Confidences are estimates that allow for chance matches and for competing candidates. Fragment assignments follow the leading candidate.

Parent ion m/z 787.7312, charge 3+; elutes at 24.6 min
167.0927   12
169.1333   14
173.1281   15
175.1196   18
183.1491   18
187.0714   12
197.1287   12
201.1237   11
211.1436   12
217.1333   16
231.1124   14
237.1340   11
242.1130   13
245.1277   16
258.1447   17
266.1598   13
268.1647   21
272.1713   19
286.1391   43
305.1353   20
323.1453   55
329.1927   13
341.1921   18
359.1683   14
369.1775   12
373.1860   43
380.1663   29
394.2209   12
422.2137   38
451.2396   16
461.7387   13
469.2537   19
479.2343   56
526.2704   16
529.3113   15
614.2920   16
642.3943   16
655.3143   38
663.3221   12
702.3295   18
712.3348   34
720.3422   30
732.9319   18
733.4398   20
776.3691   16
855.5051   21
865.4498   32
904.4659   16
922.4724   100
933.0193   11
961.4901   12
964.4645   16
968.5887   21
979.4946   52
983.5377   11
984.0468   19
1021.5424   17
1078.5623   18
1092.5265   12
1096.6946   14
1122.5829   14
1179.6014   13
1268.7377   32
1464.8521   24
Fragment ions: y(9) 922.4724, b(3) 323.1453, y(10) 979.4946, internal PFQ 373.1860, y(6) 655.3143, b(4) 422.2137, y(7) 712.3348, internal GGAH(cam) 380.1663, internal GPL 268.1647, b(3)-H2O 305.1353, y(4) 469.2537, y(2) 341.1921, y(11) 1078.5623, internal TVG 258.1447, y(4)-H2O 451.2396, y(5) 526.2704, y(9)-H2O 904.4659, internal PGSPFQ 614.2920, y(12) 1179.6014, internal PGS 242.1130, y(9) 2+ 461.7387, y(3)-H2O 394.2209, y(10)-H2O 961.4901, b(7) 663.3221
Best candidate: GQHVPGSPFQFTVGPLGEGGAH(cam)K
Chance of being right: 25%
Competing matches: GQH(cam)VPGSPFQFTVGPLGEGGAHK, probability 15%; (cam)-GQHVPGSPFQFTVGPLGEGGAHK, probability 10%
Localization is not certain.
Observed mass: 2360.172 Da

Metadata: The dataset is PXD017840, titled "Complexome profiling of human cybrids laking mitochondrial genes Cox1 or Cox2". The sample material stems from Homo sapiens. Recorded for this sample: run type: fraction series; strain: 143B osteosarcoma-derived cybrid; genotype: lacking mitochondrial MT-CO1 (Cox1); extract: blue-native gel slice, in-gel tryptic digest; fraction: 30. Digest: trypsin. Instrument: Q Exactive, HCD.